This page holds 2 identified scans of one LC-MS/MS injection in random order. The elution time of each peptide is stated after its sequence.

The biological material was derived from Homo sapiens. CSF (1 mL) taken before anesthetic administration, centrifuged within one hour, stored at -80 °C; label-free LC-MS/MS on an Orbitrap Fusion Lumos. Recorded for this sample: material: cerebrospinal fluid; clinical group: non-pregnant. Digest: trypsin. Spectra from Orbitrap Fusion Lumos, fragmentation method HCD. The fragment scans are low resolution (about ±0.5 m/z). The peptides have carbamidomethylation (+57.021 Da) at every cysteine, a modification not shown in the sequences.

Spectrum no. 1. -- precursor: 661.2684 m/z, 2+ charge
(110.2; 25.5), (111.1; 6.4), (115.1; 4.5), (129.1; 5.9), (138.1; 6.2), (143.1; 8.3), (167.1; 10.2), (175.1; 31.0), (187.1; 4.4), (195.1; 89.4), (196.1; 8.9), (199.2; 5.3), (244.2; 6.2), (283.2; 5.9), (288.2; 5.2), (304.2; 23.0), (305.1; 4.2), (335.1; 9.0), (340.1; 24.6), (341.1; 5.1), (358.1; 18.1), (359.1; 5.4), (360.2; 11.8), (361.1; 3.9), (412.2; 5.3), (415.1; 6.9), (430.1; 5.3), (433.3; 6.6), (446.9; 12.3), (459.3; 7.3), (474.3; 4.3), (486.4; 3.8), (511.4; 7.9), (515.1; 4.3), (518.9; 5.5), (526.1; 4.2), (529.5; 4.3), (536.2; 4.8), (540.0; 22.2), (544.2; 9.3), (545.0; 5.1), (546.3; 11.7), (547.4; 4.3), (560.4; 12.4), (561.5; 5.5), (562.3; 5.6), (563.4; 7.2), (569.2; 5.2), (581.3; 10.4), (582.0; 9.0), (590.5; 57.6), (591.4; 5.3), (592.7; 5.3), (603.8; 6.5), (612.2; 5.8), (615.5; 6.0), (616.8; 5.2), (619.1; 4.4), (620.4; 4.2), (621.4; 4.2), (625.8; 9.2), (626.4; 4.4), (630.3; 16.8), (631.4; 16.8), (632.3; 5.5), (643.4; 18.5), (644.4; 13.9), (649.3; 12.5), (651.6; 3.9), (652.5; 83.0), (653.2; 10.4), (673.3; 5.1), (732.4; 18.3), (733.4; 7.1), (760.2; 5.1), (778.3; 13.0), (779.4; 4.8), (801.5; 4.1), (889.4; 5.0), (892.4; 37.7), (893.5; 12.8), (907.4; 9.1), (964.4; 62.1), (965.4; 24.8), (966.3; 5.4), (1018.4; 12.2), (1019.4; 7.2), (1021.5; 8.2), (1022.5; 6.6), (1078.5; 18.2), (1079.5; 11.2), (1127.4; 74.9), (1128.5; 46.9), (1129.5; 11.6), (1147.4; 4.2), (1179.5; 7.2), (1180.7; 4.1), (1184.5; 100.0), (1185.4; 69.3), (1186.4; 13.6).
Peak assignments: 167.1 is a2; 175.1 is y1; 195.1 is b2; 304.2 is y2; 340.1 is b3-H2O; 358.1 is b3; 359.1 is b3 iso1; 433.3 is y3; 544.2 is b5; 562.3 is y4; 592.7 is y10++; 649.3 is y5; 652.5 is p-H2O++; 673.3 is b6; 760.2 is b7; 778.3 is y6; 779.4 is y6 iso1; 907.4 is y7; 964.4 is y8; 965.4 is y8 iso1; 1018.4 is b9; 1019.4 is b9 iso1; 1127.4 is y9; 1128.5 is y9 iso1; 1147.4 is b10; 1184.5 is y10; 1185.4 is y10 iso1
Proposed sequence: HGYGEESEEER
Estimated confidence: 99%
RT (min): 5.3

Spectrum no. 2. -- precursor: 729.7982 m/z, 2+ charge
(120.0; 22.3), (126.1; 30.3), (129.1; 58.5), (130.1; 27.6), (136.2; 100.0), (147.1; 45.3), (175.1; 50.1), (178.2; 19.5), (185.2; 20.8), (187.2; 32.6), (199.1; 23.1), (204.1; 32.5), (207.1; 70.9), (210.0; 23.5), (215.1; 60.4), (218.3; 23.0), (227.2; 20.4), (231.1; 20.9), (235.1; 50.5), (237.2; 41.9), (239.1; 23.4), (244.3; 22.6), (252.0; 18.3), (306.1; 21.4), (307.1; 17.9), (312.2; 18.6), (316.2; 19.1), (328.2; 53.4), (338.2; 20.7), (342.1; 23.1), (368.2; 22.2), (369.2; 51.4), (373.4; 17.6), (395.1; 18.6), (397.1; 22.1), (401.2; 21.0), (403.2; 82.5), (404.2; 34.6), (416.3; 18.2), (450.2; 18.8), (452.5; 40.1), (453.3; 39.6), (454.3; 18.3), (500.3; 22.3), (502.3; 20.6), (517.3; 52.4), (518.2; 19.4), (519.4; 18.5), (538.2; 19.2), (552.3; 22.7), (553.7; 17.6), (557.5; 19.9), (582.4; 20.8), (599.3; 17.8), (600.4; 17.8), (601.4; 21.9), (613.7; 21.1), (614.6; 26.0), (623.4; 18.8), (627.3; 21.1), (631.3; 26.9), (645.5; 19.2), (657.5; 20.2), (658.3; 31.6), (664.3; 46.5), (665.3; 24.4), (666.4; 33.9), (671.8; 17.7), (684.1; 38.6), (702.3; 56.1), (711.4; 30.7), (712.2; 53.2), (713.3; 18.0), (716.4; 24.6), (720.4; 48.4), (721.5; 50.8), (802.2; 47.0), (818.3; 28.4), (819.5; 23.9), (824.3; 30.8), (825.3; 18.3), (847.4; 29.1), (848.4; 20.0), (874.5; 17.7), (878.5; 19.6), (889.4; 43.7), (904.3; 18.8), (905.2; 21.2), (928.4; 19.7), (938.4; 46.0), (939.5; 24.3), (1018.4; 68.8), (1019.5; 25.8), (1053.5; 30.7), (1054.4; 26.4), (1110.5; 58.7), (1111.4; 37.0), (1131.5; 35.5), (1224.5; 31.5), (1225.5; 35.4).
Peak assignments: 120.0 is immonium F; 136.2 is immonium Y; 175.1 is y1; 207.1 is a2; 235.1 is b2; 306.1 is y2; 403.2 is y3; 517.3 is y4; 518.2 is y4 iso1; 664.3 is y5; 665.3 is y5 iso1; 824.3 is y6; 825.3 is y6 iso1; 938.4 is y7; 939.5 is y7 iso1; 1053.5 is y8; 1110.5 is y9; 1111.4 is y9 iso1; 1224.5 is y10
Proposed sequence: AYNGDNCFNPMR
Estimated confidence: 99%
RT (min): 30.0